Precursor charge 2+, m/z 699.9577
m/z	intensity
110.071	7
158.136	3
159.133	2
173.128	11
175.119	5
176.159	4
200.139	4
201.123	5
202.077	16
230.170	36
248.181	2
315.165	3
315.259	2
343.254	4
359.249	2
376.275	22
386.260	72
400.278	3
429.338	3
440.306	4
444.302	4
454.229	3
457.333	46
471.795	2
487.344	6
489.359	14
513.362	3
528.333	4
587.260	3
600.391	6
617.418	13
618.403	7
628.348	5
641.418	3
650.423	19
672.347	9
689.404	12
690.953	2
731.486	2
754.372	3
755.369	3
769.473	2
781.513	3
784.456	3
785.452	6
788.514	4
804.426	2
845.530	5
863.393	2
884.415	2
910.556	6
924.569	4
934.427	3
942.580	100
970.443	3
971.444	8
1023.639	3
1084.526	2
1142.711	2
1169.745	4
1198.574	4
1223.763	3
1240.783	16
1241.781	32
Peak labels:
y1 +K[+229.1629]	376.275
y2 +L	489.359
y3 +E	618.403
y4 +L	731.486
y5 +G	788.514
y6 +G	845.530
y7 +P	942.580
y7^2	471.795
y8^2 +K[+229.1629]	650.423
b2 +VK[+229.1629]	457.333
b6	781.513
b7 +E	910.556
b8 +L	1023.639
y1-17	359.249
y3-18	600.391
y7-18	924.569
y8-18^2	641.418
b2-17	440.306
a2	429.338
p-18^2	690.953
int PGGLE	454.229
intact tag	230.170
ID: VK[+229.1629]PGGLELK[+229.1629], 0.99
PTMs: a TMT 6/10/11-plex tag on K2 and a TMT 6/10/11-plex tag on K9; Chemical formula: C59[13C]8H117N13[15N]2O16; Mass error: -0.2 ppm; Matched intensity: 50%; Bond coverage: 8 of 8; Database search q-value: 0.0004; Precursor neutral mass: 1397.901 Da

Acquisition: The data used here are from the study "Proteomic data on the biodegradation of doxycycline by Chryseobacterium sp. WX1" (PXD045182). Sample organism: Chryseobacterium sp. P567. Cells lysed in 8 M urea/1% SDS with sonication, BCA quantified, reduced, alkylated, digested; peptides TMT-labelled, pooled, fractionated by high-pH C18 UPLC; fractions analysed on Orbitrap Exploris 480. Protein cleavage by trypsin. Instrument: Orbitrap Exploris 480, HCD.